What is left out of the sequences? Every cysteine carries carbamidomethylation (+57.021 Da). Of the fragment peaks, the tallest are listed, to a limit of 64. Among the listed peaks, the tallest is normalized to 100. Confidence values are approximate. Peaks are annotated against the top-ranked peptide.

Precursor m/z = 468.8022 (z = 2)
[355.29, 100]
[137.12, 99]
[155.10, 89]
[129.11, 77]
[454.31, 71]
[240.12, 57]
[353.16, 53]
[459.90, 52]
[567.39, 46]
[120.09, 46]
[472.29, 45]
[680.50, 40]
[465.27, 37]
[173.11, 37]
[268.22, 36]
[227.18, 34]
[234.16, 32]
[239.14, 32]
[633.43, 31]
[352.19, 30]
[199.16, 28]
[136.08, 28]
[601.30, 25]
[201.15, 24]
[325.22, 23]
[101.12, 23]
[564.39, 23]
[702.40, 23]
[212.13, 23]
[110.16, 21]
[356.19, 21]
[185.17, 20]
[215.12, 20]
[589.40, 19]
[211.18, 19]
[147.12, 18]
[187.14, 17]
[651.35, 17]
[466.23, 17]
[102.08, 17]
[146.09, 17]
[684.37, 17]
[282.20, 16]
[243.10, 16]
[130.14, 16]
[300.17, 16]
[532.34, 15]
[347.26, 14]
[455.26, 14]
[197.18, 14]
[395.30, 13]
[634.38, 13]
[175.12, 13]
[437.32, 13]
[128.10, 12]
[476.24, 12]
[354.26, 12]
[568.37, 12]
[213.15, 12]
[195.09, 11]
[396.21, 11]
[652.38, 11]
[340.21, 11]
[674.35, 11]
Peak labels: 155.10 [y1+], 268.22 [y2+], 355.29 [y3+], 454.31 [y4+], 567.39 [y5+], 680.50 [y6+], 137.12 [y1-H2O+], 437.32 [y4-NH3+], 239.14 [b2-H2O+], 240.12 [b2-NH3+], 352.19 [b3-H2O+], 353.16 [b3-NH3+], 465.27 [b4-H2O+], 564.39 [b5-H2O+], 651.35 [b6-H2O+], 101.12 [a1+], 459.90 [prec-H2O++], 354.26 [b3-NH3+ M+1], 356.19 [y3+ M+1], 455.26 [y4+ M+1], 568.37 [y5+ M+1]
Potential peptides:
1. QQLLVSLK[Label:13C(6)15N(2)], probability 0.99
Modifications: a heavy SILAC label on K8
Elemental formula: C36[13C]6H77N9[15N]2O12
Backbone bonds with an ion: 6 of 7
Source protein: Anaphase-promoting complex subunit 2 (ANAPC2, Q9UJX6)
Measured neutral mass: 935.590 Da

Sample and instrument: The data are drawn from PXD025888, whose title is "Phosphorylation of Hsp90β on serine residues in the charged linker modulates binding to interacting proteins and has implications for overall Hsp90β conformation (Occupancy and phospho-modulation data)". This one is from Homo sapiens. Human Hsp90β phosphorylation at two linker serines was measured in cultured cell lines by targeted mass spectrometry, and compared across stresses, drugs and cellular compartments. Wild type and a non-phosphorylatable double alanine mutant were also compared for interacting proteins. MS/MS acquired on Orbitrap Fusion. The fragment scans are low resolution (about ±0.5 m/z).